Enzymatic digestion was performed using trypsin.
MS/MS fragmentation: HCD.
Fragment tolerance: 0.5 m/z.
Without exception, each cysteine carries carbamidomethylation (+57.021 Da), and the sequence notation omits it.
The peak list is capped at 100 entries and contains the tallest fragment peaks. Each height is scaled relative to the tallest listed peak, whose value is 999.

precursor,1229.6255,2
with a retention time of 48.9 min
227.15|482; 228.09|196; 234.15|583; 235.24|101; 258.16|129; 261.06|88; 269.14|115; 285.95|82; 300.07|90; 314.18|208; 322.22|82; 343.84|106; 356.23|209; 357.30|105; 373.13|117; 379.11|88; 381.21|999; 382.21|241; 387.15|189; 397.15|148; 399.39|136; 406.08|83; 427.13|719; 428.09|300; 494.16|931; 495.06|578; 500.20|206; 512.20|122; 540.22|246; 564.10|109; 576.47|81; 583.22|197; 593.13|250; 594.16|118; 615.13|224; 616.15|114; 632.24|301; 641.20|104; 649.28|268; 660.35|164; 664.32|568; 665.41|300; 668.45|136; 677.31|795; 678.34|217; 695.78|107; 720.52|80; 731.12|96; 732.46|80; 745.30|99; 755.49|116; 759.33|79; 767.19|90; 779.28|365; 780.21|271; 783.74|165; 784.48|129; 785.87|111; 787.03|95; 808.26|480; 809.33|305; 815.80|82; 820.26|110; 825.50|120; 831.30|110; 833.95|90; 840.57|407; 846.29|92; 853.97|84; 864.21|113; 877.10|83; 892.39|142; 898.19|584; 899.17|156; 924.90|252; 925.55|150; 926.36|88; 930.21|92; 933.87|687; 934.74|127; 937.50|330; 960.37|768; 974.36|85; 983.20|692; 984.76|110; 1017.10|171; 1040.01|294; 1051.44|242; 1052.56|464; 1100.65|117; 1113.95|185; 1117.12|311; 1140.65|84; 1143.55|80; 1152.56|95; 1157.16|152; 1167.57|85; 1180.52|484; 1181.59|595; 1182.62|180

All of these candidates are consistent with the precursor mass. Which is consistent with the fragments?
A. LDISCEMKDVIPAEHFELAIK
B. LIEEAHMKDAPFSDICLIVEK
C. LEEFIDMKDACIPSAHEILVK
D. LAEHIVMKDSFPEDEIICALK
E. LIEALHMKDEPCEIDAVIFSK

LIEALHMKDEPCEIDAVIFSK (E). Looking at matched b and y ions, we get 1 for A, 3 for B, 3 for C, 6 for D and 24 for E.

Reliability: 99%
Peak annotations: 381.21: y3; 494.16: y4; 677.31: b6; 960.37: y16^2; 427.13: b4; 983.20: b17^2; 1181.59: y10; 234.15: y2; 664.32: y6; 1180.52: b10; 227.15: b2; 808.26: b7; 840.57: b14^2; 779.28: y7; 809.33: b7 iso1; 665.41: y6 iso1; 649.28: a6; 593.13: y5; 540.22: b5; 1051.44: b9; 382.21: y3 iso1; 678.34: b6 iso1; 356.23: b3; 1182.62: y10 iso1; 892.39: y8; 512.20: a5; 594.16: y5 iso1